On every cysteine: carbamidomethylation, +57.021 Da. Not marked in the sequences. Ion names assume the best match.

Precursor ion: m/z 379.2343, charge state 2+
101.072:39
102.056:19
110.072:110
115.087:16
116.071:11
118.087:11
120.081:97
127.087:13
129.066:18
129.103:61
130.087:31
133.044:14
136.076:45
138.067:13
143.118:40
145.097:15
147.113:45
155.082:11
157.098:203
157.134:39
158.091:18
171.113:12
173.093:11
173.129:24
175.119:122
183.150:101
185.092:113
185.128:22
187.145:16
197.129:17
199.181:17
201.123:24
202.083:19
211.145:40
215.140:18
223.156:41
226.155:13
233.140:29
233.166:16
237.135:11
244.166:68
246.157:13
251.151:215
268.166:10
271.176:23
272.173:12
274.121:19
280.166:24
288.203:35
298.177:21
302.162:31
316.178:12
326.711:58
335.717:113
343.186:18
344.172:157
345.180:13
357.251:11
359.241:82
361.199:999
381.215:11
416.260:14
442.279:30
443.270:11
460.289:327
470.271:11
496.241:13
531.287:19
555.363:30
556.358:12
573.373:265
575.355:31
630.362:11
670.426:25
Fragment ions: a2 at 157.10, y1-NH3 at 158.09, y1 at 175.12, b2 at 185.09, y2-NH3 at 271.18, b3-H2O at 280.17, y2 at 288.20, b3 at 298.18, y6-H2O(2+) at 326.71, y6(2+) at 335.72, y3 at 359.24, b4-H2O at 381.22, y4-H2O at 442.28, y4 at 460.29, y5-H2O at 555.36, y5 at 573.37, y6 at 670.43
First choice: SPLTAIR (prob. 99%)
PTMs: none
Monoisotopic mass: 756.4494 Da
Precursor mass error: +6.1 ppm
Matched intensity: 35%
Cleavages seen: 6 of 6
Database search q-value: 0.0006
Source protein: Protein-glutamine gamma-glutamyltransferase 4 (TGM4, P49221)
Location: 366-372
Protein's organism: Homo sapiens
Measured neutral mass: 756.454 Da
Residues whose order the peaks leave open: none

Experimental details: Protein digestion was performed with trypsin. These are HCD spectra acquired on Q Exactive.